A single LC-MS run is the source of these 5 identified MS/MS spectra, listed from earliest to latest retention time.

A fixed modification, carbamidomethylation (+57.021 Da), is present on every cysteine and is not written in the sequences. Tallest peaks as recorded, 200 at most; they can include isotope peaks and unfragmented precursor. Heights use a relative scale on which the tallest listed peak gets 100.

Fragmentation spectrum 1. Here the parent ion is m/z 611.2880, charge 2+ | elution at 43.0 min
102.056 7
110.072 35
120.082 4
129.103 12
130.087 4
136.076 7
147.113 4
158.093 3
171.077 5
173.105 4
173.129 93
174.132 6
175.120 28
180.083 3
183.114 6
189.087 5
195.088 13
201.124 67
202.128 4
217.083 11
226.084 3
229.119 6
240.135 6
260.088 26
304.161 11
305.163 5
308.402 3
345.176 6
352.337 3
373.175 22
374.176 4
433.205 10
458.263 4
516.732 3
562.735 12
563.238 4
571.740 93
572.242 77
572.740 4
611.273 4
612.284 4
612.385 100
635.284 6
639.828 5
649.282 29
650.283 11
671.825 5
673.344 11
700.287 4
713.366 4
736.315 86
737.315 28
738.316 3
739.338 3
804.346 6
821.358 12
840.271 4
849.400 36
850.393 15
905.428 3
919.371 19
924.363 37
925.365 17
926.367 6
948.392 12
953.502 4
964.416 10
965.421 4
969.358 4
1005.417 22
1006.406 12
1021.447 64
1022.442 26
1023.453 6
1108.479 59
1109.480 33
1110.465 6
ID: ISGDLSSEEER - 99%
Peak annotations: 102.056 imm E, 158.093 y1-NH3, 173.129 a2, 174.132 a2 M+1, 175.120 y1, 183.114 b2-H2O, 189.087 internal SE-CO, 201.124 b2, 202.128 b2 M+1, 217.083 internal SE, 229.119 internal DL, 240.135 b3-H2O, 260.088 internal SGD, 304.161 y2, 305.163 y2 M+1, 345.176 a4, 373.175 b4, 374.176 b4 M+1, 433.205 y3, 649.282 y5, 650.283 y5 M+1, 736.315 y6, 737.315 y6 M+1, 738.316 y6 M+2, 849.400 y7, 964.416 y8, 965.421 y8 M+1, 1021.447 y9, 1022.442 y9 M+1, 1023.453 y9 M+2, 1108.479 y10, 1109.480 y10 M+1

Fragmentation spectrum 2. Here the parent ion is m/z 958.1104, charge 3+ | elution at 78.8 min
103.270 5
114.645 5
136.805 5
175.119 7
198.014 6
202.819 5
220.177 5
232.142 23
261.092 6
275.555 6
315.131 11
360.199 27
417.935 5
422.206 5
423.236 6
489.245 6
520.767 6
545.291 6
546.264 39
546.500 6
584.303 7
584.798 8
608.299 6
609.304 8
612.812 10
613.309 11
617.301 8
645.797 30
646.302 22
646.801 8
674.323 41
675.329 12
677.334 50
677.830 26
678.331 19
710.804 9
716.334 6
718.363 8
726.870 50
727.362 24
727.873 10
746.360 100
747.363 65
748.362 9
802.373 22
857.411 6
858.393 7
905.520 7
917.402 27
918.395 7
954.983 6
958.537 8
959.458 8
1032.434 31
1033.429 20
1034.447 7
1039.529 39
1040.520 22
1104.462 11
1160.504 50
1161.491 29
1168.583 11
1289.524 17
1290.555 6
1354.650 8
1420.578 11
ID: RPQYSNPPVQGEVMEGADN(+0.98)QGAGEQGR - 95%
Peak annotations: 175.119 y1, 232.142 y2, 261.092 internal ME, 315.131 internal QGE, 360.199 y3, 422.206 b7^2, 489.245 y4, 545.291 b4, 546.264 y5, 584.303 b10^2, 612.812 b11^2, 613.309 b11^2 M+1, 617.301 y6, 674.323 y7, 675.329 y7 M+1, 677.334 b12^2, 677.830 b12^2 M+1, 678.331 b12^2 M+2, 710.804 y14^2, 718.363 b13-NH3^2, 726.870 b13^2, 746.360 b6, 747.363 b6 M+1, 748.362 b6 M+2, 802.373 y8, 917.402 y9, 1032.434 y10, 1033.429 y10 M+1, 1039.529 b9, 1160.504 y12, 1289.524 y13, 1420.578 y14

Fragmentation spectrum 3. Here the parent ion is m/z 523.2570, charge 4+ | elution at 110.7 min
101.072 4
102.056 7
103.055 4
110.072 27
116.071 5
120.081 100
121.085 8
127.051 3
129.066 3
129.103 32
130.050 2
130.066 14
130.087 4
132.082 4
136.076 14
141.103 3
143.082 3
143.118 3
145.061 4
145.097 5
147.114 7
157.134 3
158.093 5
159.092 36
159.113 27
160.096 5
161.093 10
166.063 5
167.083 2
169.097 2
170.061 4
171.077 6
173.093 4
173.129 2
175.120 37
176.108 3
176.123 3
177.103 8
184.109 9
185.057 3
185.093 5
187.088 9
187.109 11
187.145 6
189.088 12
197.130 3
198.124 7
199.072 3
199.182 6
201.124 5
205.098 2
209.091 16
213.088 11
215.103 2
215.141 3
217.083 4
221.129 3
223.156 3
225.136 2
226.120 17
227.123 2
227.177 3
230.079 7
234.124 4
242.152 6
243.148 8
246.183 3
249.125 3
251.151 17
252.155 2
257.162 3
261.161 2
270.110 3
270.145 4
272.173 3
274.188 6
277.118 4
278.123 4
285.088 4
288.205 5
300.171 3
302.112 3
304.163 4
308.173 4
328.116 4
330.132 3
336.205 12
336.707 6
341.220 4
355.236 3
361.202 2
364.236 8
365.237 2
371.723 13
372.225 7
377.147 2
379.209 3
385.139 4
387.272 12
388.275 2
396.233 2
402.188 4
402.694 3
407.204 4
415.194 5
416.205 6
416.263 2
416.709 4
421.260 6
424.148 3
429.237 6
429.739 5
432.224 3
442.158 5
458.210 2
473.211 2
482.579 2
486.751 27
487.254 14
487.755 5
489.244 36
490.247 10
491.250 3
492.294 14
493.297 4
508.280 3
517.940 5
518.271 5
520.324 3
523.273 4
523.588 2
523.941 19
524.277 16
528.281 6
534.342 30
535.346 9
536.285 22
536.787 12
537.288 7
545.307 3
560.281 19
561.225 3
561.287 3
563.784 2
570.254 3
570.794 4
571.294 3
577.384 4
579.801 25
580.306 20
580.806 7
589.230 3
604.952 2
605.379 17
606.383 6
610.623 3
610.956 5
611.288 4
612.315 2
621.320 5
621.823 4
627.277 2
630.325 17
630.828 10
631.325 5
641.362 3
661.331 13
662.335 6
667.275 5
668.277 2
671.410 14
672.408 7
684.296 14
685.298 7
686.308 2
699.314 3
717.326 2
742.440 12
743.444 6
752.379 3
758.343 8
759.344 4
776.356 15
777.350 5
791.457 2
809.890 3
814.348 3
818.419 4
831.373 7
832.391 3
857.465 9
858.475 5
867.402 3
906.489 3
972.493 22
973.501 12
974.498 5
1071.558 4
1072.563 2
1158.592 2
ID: NKPDN(+0.98)GGFTSVDDAHFLVR - 98%
Peak annotations: 110.072 imm H, 120.081 imm F, 121.085 imm F M+1, 158.093 y1-NH3, 159.113 internal SV-CO, 161.093 internal TS-CO, 169.097 internal SV-H2O, 171.077 internal TS-H2O, 175.120 y1, 176.123 y1 M+1, 177.103 internal GF-CO, 185.093 internal PD-CO, 187.109 internal SV, 189.088 internal TS, 205.098 internal GF, 213.088 internal PD, 215.103 internal VD, 221.129 internal FT-CO, 225.136 b2-H2O, 226.120 b2-NH3, 227.123 b2-NH3 M+1, 230.079 internal N(+0.98)GG, 243.148 b2, 249.125 internal FT, 257.162 y2-NH3, 261.161 internal FL, 274.188 y2, 277.118 b5-NH3^2, 328.116 internal PDN(+0.98), 330.132 internal VDD, 336.205 y5^2, 336.707 y5^2 M+1, 371.723 y6^2, 372.225 y6^2 M+1, 377.147 internal N(+0.98)GGF, 385.139 internal PDN(+0.98)G, 387.272 y3, 388.275 y3 M+1, 429.237 y7^2, 429.739 y7^2 M+1, 442.158 internal PDN(+0.98)GG, 486.751 y8^2, 487.254 y8^2 M+1, 487.755 y8^2 M+2, 534.342 y4, 535.346 y4 M+1, 536.285 y9^2, 536.787 y9^2 M+1, 537.288 y9^2 M+2, 570.254 b5, 570.794 y10-H2O^2, 571.294 y10-H2O^2 M+1, 579.801 y10^2, 580.306 y10^2 M+1, 580.806 y10^2 M+2, 589.230 internal PDN(+0.98)GGF, 621.320 y11-H2O^2, 621.823 y11-H2O^2 M+1, 627.277 b6, 630.325 y11^2, 630.828 y11^2 M+1, 631.325 y11^2 M+2, 667.275 b7-NH3, 668.277 b7-NH3 M+1, 684.296 b7, 685.298 b7 M+1, 742.440 y6, 743.444 y6 M+1, 809.890 y15-NH3^2, 831.373 b8, 857.465 y7, 858.475 y7 M+1, 867.402 y16-NH3^2, 972.493 y8, 973.501 y8 M+1, 974.498 y8 M+2, 1071.558 y9, 1072.563 y9 M+1, 1158.592 y10

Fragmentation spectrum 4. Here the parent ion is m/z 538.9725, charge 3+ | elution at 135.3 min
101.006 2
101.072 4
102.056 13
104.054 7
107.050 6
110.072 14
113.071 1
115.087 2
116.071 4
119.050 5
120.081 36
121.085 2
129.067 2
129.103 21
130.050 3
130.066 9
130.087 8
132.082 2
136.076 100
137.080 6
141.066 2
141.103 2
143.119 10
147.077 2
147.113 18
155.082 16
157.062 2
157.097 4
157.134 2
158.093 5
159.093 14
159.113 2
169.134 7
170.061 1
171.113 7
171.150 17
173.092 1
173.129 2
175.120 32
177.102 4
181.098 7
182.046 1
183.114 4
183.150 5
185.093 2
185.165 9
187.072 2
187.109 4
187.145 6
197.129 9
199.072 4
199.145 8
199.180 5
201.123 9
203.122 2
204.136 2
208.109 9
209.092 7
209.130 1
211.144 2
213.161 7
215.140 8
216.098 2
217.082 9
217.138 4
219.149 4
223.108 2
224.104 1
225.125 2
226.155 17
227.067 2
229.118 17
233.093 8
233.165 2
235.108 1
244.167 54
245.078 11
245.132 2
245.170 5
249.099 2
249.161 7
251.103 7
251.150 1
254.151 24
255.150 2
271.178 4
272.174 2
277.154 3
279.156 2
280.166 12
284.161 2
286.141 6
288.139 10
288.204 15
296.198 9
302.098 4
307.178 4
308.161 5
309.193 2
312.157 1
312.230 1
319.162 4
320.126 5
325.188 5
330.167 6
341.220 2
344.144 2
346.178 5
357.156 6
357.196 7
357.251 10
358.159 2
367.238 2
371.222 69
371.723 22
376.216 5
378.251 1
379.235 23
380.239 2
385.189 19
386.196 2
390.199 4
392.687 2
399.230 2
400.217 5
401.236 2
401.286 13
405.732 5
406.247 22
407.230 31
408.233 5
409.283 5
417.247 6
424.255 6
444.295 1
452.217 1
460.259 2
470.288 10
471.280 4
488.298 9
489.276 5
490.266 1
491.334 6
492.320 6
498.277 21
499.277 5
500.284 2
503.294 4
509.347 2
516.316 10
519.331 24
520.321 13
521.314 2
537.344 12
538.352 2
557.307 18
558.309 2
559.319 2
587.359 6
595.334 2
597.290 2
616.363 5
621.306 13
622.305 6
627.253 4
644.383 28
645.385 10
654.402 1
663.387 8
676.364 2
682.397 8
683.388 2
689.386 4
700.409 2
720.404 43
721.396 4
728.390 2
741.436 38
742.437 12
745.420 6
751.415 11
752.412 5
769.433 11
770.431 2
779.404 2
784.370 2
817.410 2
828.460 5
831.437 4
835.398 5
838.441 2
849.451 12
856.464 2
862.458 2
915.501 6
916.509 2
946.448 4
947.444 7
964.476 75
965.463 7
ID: QPVVIYSSPGVMLPK - 99%
Peak annotations: 101.072 a1, 104.054 imm M, 129.103 y1-H2O, 130.087 y1-NH3, 136.076 imm Y, 137.080 imm Y M+1, 147.113 y1, 208.109 b2-H2O, 209.092 b2-NH3, 226.155 y2-H2O, 244.167 y2, 245.170 y2 M+1, 254.151 internal PGV, 288.139 internal GVM, 296.198 internal PVV, 307.178 b3-H2O, 308.161 b3-NH3, 312.230 internal VVI, 325.188 b3, 357.251 y3, 371.222 y7^2, 371.723 y7^2 M+1, 385.189 internal PGVM, 386.196 internal PGVM M+1, 405.732 y8-H2O^2, 406.247 b4-H2O, 407.230 b4-NH3, 408.233 b4-NH3 M+1, 409.283 internal PVVI, 424.255 b4, 498.277 internal PGVML, 499.277 internal PGVML M+1, 500.284 internal PGVML M+2, 509.347 a5, 519.331 b5-H2O, 537.344 b5, 538.352 b5 M+1, 587.359 y5, 595.334 internal PGVMLP, 644.383 y6, 645.385 y6 M+1, 682.397 b6-H2O, 700.409 b6, 741.436 y7, 742.437 y7 M+1, 769.433 b7-H2O, 770.431 b7-H2O M+1, 828.460 y8, 856.464 b8-H2O, 915.501 y9, 916.509 y9 M+1

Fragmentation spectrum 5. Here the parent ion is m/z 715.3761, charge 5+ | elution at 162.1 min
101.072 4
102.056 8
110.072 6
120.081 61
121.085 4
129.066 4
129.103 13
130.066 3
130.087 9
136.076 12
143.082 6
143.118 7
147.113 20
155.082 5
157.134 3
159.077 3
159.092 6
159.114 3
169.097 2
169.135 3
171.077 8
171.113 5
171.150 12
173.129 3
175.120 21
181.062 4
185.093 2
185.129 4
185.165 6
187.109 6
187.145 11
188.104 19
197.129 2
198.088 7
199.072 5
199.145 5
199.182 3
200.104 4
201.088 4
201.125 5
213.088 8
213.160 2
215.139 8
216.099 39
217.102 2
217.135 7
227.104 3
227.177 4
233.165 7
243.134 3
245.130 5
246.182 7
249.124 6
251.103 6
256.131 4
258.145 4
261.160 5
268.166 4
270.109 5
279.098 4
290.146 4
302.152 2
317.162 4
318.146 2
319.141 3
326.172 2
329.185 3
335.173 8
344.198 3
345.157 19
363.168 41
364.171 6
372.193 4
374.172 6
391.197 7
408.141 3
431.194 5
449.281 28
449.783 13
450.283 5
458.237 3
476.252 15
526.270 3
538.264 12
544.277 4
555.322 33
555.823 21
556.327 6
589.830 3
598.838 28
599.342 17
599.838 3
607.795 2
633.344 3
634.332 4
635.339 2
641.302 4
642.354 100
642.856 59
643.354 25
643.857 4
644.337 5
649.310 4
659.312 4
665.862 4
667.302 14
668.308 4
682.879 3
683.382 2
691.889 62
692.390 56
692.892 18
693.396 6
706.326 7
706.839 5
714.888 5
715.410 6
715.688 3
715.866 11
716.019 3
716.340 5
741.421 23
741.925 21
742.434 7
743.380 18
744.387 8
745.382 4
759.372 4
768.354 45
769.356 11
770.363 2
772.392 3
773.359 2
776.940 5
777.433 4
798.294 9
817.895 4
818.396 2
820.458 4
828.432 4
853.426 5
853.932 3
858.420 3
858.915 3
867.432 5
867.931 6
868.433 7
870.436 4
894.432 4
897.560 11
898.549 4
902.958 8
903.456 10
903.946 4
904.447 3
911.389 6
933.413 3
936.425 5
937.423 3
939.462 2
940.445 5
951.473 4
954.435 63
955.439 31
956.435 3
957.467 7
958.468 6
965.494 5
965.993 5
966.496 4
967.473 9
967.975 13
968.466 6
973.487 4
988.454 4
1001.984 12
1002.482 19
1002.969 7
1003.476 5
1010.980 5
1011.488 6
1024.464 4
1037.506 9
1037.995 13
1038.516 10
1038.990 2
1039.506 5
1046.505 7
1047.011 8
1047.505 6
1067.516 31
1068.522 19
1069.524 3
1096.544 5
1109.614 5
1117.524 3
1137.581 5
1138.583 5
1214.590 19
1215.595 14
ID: IGPFEVENALNEHPSVAESAVVSSPDPIRGEVVK - 90%
Peak annotations: 102.056 imm E, 110.072 imm H, 120.081 imm F, 121.085 imm F M+1, 129.103 y1-H2O, 130.087 y1-NH3, 143.118 a2, 147.113 y1, 155.082 internal GP, 157.134 internal AL-CO, 159.077 internal SA, 159.114 internal SV-CO, 169.097 internal SV-H2O, 171.113 b2, 171.150 internal VV-CO, 173.129 y3^2, 185.093 internal PS, 185.129 internal AL, 187.109 internal SV, 199.145 internal VV, 201.088 internal AE, 213.088 internal PD, 217.135 internal PF-CO, 245.130 internal PF, 246.182 y2, 258.145 internal SVA, 268.166 b3, 302.152 internal GPF, 326.172 internal DPI, 374.172 internal PFE, 431.194 internal GPFE, 449.281 y8^2, 449.783 y8^2 M+1, 450.283 y8^2 M+2, 526.270 b5-H2O, 544.277 b5, 555.322 y10^2, 555.823 y10^2 M+1, 556.327 y10^2 M+2, 589.830 y11-H2O^2, 598.838 y11^2, 599.342 y11^2 M+1, 599.838 y11^2 M+2, 633.344 y12-H2O^2, 642.354 y12^2, 642.856 y12^2 M+1, 643.354 y12^2 M+2, 643.857 y12^2 M+3, 682.879 y13-H2O^2, 683.382 y13-H2O^2 M+1, 691.889 y13^2, 692.390 y13^2 M+1, 692.892 y13^2 M+2, 693.396 y13^2 M+3, 741.421 y14^2, 741.925 y14^2 M+1, 772.392 b7, 776.940 y15^2, 817.895 b15^2, 818.396 b15^2 M+1, 820.458 y16^2, 858.420 b16-H2O^2, 858.915 b16-H2O^2 M+1, 867.432 b16^2, 867.931 b16^2 M+1, 868.433 b16^2 M+2, 894.432 b17-NH3^2, 897.560 y8, 902.958 b17^2, 903.456 b17^2 M+1, 939.462 b9-H2O, 940.445 b9-NH3, 957.467 b9, 958.468 b9 M+1, 967.473 b18^2, 967.975 b18^2 M+1, 1001.984 b19-H2O^2, 1002.482 b19-NH3^2, 1010.980 b19^2, 1011.488 b19^2 M+1, 1037.506 b20-H2O^2, 1037.995 b20-NH3^2, 1046.505 b20^2, 1047.011 b20^2 M+1, 1047.505 b20^2 M+2

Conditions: The sample is from Homo sapiens. Experimental condition: method: Q Exactive, LC-MS/MS. Protein cleavage by trypsin. Precursors were fragmented using HCD.